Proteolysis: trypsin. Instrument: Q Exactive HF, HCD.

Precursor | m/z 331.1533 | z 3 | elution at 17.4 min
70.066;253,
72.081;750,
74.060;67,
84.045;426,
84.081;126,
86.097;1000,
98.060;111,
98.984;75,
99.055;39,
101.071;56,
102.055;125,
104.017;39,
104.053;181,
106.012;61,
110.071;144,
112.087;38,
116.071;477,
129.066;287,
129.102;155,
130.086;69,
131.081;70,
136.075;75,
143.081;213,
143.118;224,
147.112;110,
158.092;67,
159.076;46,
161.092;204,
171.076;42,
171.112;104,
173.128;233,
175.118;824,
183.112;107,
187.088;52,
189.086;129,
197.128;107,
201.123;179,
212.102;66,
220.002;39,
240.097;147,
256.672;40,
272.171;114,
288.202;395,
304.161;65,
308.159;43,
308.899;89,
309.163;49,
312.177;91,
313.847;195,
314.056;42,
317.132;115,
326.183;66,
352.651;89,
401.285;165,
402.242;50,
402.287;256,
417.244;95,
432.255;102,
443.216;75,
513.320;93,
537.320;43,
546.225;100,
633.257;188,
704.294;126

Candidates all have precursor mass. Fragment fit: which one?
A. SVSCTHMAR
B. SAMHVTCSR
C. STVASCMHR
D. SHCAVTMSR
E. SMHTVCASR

It's C: STVASCMHR.

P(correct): 0.99
Peaks accounted for: 72.081 is Imm-V, 74.060 is Imm-T, 104.053 is Imm-M, 110.071 is Imm-H, 112.087 is Imm-R-NH3, 158.092 is y1-NH3, 161.092 is a2, 171.076 is b2-H2O, 175.118 is y1, 189.086 is b2, 312.177 is y2, 317.132 is y5 2+, 352.651 is y6 2+, 443.216 is y3, 546.225 is y4, 633.257 is y5, 704.294 is y6